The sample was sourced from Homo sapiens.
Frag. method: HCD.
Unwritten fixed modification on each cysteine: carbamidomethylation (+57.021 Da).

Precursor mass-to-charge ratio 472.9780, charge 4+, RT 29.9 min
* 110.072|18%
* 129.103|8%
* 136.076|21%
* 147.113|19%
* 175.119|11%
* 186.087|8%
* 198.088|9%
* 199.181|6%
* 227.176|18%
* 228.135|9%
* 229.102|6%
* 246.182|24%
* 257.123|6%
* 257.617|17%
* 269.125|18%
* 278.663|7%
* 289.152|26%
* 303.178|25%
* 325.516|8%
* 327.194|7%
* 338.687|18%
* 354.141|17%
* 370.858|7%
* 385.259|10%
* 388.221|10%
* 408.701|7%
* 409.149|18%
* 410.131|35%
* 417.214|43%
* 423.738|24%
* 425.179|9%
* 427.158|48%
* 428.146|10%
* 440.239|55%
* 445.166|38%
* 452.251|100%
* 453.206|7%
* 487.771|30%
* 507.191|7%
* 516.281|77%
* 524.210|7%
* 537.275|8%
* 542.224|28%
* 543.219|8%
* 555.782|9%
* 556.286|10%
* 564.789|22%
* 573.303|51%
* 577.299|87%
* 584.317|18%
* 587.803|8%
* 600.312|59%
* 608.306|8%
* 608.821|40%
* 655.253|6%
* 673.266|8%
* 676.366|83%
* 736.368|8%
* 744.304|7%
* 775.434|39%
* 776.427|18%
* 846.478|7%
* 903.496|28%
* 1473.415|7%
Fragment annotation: 110.072 imm. H; 175.119 y1; 186.087 b2; 228.135 internal-GAV; 229.102 internal-PM; 257.123 internal-GAGA; 289.152 y4²⁺; 303.178 y2; 325.516 y9³⁺; 338.687 y5²⁺; 388.221 y6²⁺; 423.738 y7²⁺; 427.158 b5-H2O; 428.146 b5-NH3; 440.239 y3; 445.166 b5; 452.251 y8²⁺; 487.771 y9²⁺; 516.281 y10²⁺; 524.210 b6-H2O; 542.224 b6; 564.789 y11-NH3²⁺; 573.303 y11²⁺; 577.299 y4; 600.312 y12-NH3²⁺; 608.821 y12²⁺; 655.253 b7-H2O; 673.266 b7; 676.366 y5; 744.304 b8; 775.434 y6; 846.478 y7; 903.496 y8
Best candidate: QGDGSPMANGAGAVVHHQR
How sure: 0.99
Lower-ranked matches: none found
Mods: none | Elemental formula: C76H121N29O26S | Mass error: +3.7 ppm | Explained intensity: 71% | Bond coverage: 15 of 18 | Precursor neutral mass: 1887.883 Da | Residues the ladder does not order: Q1-G2, D3-S5